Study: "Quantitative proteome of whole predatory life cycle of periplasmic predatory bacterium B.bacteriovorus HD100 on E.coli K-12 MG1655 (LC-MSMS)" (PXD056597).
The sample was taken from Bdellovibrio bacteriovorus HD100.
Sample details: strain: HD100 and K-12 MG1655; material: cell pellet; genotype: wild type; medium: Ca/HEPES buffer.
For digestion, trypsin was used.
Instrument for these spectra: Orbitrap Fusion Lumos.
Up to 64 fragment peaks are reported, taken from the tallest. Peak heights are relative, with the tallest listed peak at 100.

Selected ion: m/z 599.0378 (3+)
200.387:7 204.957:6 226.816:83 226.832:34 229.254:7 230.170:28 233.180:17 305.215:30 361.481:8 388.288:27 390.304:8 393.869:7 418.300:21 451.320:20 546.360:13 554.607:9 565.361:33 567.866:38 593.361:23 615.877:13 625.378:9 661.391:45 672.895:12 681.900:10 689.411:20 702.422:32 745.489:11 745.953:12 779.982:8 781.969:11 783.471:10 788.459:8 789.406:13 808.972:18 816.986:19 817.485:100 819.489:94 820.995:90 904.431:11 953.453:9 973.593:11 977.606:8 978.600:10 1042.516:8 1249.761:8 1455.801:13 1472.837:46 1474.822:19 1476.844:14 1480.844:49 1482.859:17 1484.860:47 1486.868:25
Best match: (+304.21)-IQDK(+304.21)HNK(+304.21) (very strong, 99%)
Error: -1.0 ppm | Protein match: Aspartokinase (lysC, Q6MRF3) | Protein positions: 69-75 | Precursor neutral mass: 1794.092 Da
Assignments: [(451.320, "y1+"), (565.361, "y2+"), (702.422, "y3+"), (567.866, "y4++"), (1249.761, "y5+"), (625.378, "y5++"), (689.411, "y6++"), (418.300, "b1+"), (546.360, "b2+"), (661.391, "b3+"), (615.877, "b5++"), (672.895, "b6++"), (390.304, "a1+"), (593.361, "parent-NH3+++"), (305.215, "intact tag")]